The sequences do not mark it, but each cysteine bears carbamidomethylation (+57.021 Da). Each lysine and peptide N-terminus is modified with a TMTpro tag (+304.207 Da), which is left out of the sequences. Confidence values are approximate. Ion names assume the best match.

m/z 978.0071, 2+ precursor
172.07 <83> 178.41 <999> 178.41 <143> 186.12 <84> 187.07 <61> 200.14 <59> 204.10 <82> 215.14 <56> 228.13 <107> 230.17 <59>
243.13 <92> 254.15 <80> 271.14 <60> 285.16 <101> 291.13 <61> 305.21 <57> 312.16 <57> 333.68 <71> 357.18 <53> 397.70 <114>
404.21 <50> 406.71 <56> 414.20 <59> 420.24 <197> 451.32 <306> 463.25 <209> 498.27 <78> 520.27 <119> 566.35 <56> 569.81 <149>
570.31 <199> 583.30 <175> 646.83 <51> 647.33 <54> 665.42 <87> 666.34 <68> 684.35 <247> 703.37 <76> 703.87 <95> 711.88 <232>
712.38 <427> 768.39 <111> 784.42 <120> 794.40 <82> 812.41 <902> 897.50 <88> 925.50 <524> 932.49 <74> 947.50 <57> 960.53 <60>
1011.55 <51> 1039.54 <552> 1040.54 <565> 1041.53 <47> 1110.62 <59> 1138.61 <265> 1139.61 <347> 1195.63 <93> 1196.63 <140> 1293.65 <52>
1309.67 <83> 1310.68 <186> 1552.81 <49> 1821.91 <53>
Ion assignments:
204.10 y2
291.13 y3
404.21 y4
420.24 b1
583.30 b2
684.35 b3
812.41 b4
925.50 b5
1039.54 b6
1138.61 b7
1195.63 b8
1309.67 b9
187.07 y2-NH3
666.34 b3-H2O
794.40 b4-H2O
784.42 a4
897.50 a5
1011.55 a6
1110.62 a7
271.14 int. NVG
285.16 int. GNL
357.18 int. NLE
414.20 int. GNLE
305.21 tag ion
1040.54 b6 M+1
1139.61 b7 M+1
Proposed peptide: DYTQINVGNLELSAN
Posterior probability: 99%
Mods: only the fixed ones; Monoisotopic mass: 1953.9968 Da; Precursor mass error: +1.4 ppm; Backbone bonds with an ion: 12 of 14; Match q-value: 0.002; From protein: Probable ATP-dependent RNA helicase DDX17 (DDX17, Q92841); Protein's organism: Homo sapiens; Precursor neutral mass: 1954.000 Da; Cleavage: one end was not made by the enzyme; Residues whose order the peaks leave open: L10-E11, A14-N15

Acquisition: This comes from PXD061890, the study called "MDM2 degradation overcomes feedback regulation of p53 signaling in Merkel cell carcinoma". Species of origin: Homo sapiens. Digestion of the proteins employed trypsin. Run on Orbitrap Fusion Lumos, fragmented with HCD.